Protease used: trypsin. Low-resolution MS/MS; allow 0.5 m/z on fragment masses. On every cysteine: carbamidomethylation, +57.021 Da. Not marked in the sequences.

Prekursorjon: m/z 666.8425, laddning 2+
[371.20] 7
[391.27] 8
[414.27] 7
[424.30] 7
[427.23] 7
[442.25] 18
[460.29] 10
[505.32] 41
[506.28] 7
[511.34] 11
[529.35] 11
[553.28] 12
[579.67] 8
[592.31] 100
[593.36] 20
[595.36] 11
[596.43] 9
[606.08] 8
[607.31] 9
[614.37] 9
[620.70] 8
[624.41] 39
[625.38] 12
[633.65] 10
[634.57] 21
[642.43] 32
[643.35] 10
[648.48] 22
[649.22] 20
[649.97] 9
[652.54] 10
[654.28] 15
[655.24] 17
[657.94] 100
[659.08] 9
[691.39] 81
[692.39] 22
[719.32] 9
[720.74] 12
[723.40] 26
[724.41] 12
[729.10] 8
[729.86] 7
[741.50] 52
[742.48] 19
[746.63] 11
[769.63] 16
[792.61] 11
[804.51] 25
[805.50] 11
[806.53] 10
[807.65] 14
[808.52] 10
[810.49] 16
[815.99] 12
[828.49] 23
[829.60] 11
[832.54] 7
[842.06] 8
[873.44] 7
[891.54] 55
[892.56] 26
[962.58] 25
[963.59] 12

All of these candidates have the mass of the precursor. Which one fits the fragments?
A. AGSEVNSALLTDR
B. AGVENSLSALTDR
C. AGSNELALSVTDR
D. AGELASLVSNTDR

Answer: D
Matched b and y ions: 2 for A, 3 for B, 2 for C and 13 for D.

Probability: 99%
Peak annotations:
657.94,precursor-H2O++
592.31,y5
691.39,y6
891.54,y8
741.50,b8
505.32,y4
624.41,b7-H2O
642.43,b7
892.56,y8 isotope
962.58,y9
804.51,y7
828.49,b9
692.39,y6 isotope
593.36,y5 isotope
742.48,b8 isotope
442.25,b5
810.49,b9-H2O
625.38,b7-H2O isotope
963.59,y9 isotope
511.34,b6-H2O
805.50,y7 isotope
529.35,b6
829.60,b9 isotope
643.35,b7 isotope
391.27,y3
414.27,a5
371.20,b4
506.28,y4 isotope
424.30,b5-H2O
873.44,y8-H2O